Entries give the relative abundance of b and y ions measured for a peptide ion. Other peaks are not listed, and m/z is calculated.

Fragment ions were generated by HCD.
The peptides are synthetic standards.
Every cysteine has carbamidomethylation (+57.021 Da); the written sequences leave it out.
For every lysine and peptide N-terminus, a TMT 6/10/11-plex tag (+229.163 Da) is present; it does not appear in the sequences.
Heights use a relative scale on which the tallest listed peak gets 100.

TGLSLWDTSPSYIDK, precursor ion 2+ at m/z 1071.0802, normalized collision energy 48
[388.239,100] (b2)
[588.355,90] (b4)
[376.276,87] (y1)
[501.323,73] (b3)
[331.218,47] (b1)
[701.440,27] (b5)
[491.303,21] (y2)
[1002.546,20] (b7)
[604.387,7] (y3)
[767.450,7] (y4)
[951.535,7] (y6)
[887.519,3] (b6)
[1103.593,3] (b8)

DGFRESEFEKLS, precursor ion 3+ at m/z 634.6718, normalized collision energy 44
[345.197,100] (b1)
[549.287,83] (b3)
[402.219,71] (b2)
[663.812,57] (b9++)
[576.392,52] (y3)
[525.756,50] (b7++)
[779.409,42] (y11++)
[353.198,38] (b4++)
[705.434,32] (y4)
[852.503,32] (y5)
[1326.616,23] (b9)
[599.291,18] (b8++)
[1068.578,17] (y7)
[750.898,16] (y10++)
[1050.505,14] (b7)
[417.719,13] (b5++)
[1197.620,10] (y8)
[834.431,9] (b5)
[461.235,7] (b6++)
[219.134,6] (y2)

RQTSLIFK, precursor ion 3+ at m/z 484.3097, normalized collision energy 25
[523.344,100] (y2)
[464.793,67] (b6++)
[408.250,36] (b5++)
[376.276,34] (y1)
[636.428,33] (y3)
[538.327,17] (b7++)
[351.708,15] (b4++)
[815.494,13] (b5)
[749.512,9] (y4)
[262.176,8] (y2++)
[469.300,8] (y6++)
[257.669,6] (b2++)
[308.192,6] (b3++)
[928.578,6] (b6)
[318.718,5] (y3++)
[702.410,4] (b4)
[937.592,4] (y6)
[193.639,3] (b1++)
[386.271,3] (b1)

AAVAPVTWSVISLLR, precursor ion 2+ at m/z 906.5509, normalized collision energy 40
[372.244,100] (b2)
[471.313,67] (b3)
[301.207,62] (b1)
[542.350,52] (b4)
[175.119,35] (y1)
[1270.752,31] (y11)
[738.471,17] (b6)
[839.519,15] (b7)
[1341.789,14] (y12)
[1511.894,9] (y14)
[787.504,7] (y7)
[1074.631,7] (y9)
[1440.857,7] (y13)
[488.319,6] (y4)
[973.583,6] (y8)
[601.403,5] (y5)
[401.287,4] (y3)
[700.472,4] (y6)
[288.203,3] (y2)
[1112.630,3] (b9)
[1637.983,2] (b14)

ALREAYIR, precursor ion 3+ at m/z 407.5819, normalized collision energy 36
[175.119,100] (y1)
[301.207,53] (b1)
[467.271,48] (b6++)
[522.303,47] (y4)
[451.266,39] (y3)
[651.346,39] (y5)
[414.291,36] (b2)
[385.740,32] (b5++)
[288.203,23] (y2)
[285.700,20] (b3++)
[350.221,17] (b4++)
[460.769,13] (y7++)
[933.536,7] (b6)
[770.472,5] (b5)
[404.227,4] (y6++)
[226.137,3] (y3++)

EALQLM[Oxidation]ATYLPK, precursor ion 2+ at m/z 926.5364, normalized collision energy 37
[473.328,100] (y2)
[671.393,41] (b4)
[430.250,27] (b2)
[543.334,26] (b3)
[784.477,21] (b5)
[359.213,19] (b1)
[586.413,13] (y3)
[376.276,12] (y1)
[749.476,8] (y4)
[850.524,7] (y5)
[921.561,6] (y6)
[931.512,4] (b6)
[1002.549,3] (b7)
[1103.597,2] (b8)
[1266.660,2] (b9)
[1379.744,2] (b10)

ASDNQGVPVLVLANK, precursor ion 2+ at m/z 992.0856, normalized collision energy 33
[901.458,100] (b7)
[1082.714,94] (y8)
[503.266,56] (b3)
[802.389,34] (b6)
[674.440,33] (y4)
[561.356,30] (y3)
[490.319,26] (y2)
[376.276,22] (y1)
[773.508,19] (y5)
[745.368,17] (b5)
[886.592,17] (y6)
[1097.579,15] (b9)
[301.207,14] (b1)
[1210.663,13] (b10)
[1309.731,13] (b11)
[1238.803,12] (y10)
[1480.905,12] (y12)
[617.309,10] (b4)
[1422.815,7] (b12)
[388.239,5] (b2)
[1181.782,4] (y9)
[1493.853,4] (b13)
[985.661,3] (y7)
[998.510,3] (b8)
[1366.862,3] (y11)
[1607.895,3] (b14)
[1682.964,2] (y14)

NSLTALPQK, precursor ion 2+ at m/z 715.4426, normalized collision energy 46
[645.377,100] (b4)
[601.387,92] (y3)
[431.245,85] (b2)
[376.276,76] (y1)
[344.213,62] (b1)
[544.329,59] (b3)
[716.414,56] (b5)
[504.334,18] (y2)
[829.498,9] (b6)
[714.471,8] (y4)
[785.508,3] (y5)

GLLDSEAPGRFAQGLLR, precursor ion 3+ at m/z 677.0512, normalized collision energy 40
[628.387,100] (b4)
[175.119,88] (y1)
[701.383,84] (y13++)
[593.346,71] (y11++)
[844.461,63] (b6)
[814.933,44] (b14++)
[804.473,41] (y7)
[715.419,39] (b5)
[815.439,35] (y15++)
[400.276,32] (b2)
[915.498,31] (b7)
[513.360,27] (b3)
[871.475,22] (b15++)
[287.192,20] (b1)
[657.404,20] (y6)
[557.828,17] (y10++)
[871.981,16] (y16++)
[928.017,15] (b16++)
[786.423,13] (b13++)
[458.309,12] (y4)
[586.367,12] (y5)
[758.897,9] (y14++)
[288.203,8] (y2)
[401.287,8] (y3)
[613.341,8] (b10++)
[722.393,4] (b12++)
[1069.573,4] (b9)
[509.301,3] (y9++)
[657.867,3] (y12++)
[480.791,2] (y8++)
[686.875,2] (b11++)
[1012.551,2] (b8)